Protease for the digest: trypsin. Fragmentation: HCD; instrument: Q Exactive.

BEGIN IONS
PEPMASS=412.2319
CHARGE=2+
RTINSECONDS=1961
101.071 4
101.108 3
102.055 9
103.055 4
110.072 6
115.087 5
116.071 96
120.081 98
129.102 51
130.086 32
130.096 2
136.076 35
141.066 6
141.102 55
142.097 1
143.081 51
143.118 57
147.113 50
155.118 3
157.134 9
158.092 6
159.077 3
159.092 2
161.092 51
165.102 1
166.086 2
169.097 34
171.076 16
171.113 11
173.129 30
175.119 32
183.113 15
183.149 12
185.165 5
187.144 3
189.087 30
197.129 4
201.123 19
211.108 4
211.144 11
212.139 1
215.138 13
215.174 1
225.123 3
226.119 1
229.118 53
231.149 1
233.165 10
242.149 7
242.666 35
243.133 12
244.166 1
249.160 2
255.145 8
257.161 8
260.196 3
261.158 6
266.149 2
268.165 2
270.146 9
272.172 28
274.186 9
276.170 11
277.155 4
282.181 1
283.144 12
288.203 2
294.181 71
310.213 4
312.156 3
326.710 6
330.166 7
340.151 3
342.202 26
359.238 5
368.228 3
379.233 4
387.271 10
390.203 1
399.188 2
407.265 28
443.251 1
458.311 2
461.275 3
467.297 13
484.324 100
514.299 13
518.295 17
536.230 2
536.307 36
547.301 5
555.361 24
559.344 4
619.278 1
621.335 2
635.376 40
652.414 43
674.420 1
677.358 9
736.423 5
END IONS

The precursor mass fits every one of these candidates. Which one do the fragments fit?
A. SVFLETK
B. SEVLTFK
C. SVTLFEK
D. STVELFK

D

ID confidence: good
Also possible: STVEIFK - speculative
Peak identities under the best match:
101.11,imm K
102.06,imm E
120.08,imm F
129.10,y1-18
130.09,y1-17
147.11,y1
161.09,a2
171.08,b2-18
189.09,b2
270.15,b3-18
276.17,y2-18
277.16,y2-17
294.18,y2
312.16,int. TVE-18
330.17,int. TVE
342.20,int. VEL
390.20,int. ELF
399.19,b4-18
407.27,y3
443.25,int. TVEL
518.30,y4-18
536.31,y4
635.38,y5
736.42,y6